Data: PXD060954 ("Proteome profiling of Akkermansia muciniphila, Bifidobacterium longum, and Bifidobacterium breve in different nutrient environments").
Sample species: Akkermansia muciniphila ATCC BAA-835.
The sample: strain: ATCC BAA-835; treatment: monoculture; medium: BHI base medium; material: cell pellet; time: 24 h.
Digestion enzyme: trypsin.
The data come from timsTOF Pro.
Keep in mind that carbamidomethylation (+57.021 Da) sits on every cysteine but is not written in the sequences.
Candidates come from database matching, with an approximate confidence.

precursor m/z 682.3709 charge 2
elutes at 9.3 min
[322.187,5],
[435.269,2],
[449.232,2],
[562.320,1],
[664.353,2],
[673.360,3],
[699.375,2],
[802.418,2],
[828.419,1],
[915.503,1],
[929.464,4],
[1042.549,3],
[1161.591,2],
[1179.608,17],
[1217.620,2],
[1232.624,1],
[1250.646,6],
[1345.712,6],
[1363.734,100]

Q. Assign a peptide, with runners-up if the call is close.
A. IAHLTEHLSTNK
Probability correct: 99%
Competing matches: none found

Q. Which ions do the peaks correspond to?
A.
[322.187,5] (b3),
[435.269,2] (b4),
[449.232,2] (y4),
[562.320,1] (y5),
[664.353,2] (n/a),
[673.360,3] (precursor-H2O++),
[699.375,2] (y6),
[802.418,2] (b7),
[828.419,1] (y7),
[915.503,1] (b8),
[929.464,4] (y8),
[1042.549,3] (y9),
[1161.591,2] (y10-H2O),
[1179.608,17] (y10),
[1217.620,2] (b11),
[1232.624,1] (y11-H2O),
[1250.646,6] (y11),
[1345.712,6] (n/a),
[1363.734,100] (precursor)